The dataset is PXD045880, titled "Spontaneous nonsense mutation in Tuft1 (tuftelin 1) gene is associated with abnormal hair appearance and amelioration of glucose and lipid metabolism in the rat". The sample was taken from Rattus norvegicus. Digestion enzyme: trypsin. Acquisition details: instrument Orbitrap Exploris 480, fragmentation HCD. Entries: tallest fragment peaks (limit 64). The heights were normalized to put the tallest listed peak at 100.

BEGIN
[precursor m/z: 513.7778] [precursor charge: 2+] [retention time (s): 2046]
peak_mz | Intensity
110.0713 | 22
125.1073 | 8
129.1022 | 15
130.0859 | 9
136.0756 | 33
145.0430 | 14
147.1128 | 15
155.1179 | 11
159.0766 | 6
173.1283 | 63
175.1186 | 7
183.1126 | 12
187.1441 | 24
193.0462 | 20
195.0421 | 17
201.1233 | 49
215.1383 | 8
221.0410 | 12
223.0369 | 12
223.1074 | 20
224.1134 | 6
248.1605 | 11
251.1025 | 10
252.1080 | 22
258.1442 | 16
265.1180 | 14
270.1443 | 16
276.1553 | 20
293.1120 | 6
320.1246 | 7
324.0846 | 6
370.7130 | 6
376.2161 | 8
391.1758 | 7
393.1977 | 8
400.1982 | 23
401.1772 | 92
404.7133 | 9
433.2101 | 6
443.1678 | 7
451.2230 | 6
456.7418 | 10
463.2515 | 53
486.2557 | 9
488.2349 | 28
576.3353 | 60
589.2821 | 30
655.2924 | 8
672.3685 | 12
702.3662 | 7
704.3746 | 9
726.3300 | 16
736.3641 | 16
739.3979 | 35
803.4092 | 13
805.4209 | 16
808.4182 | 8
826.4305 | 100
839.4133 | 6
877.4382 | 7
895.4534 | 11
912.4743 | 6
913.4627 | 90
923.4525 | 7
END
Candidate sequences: {"LSSYLSQTK": 0.99}
PTMs: none; Formula: C45H75N11O16; Explained intensity: 52%; Bond coverage: 8 of 8; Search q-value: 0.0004; Protein: Complement component C9 (C9, Q62930); Precursor neutral mass: 1025.541 Da
Ions assigned: {"129.1022": "y1-H2O", "130.0859": "y1-NH3", "136.0756": "immonium Y", "147.1128": "y1", "173.1283": "a2", "183.1126": "b2-H2O", "201.1233": "b2", "223.1074": "int SY-CO", "224.1134": "int SY-CO isotope", "248.1605": "y2", "251.1025": "int SY", "270.1443": "b3-H2O", "376.2161": "y3", "404.7133": "y7-H2O++", "433.2101": "b4-H2O", "451.2230": "b4", "463.2515": "y4", "576.3353": "y5", "739.3979": "y6", "808.4182": "y7-H2O", "826.4305": "y7", "895.4534": "y8-H2O", "913.4627": "y8"}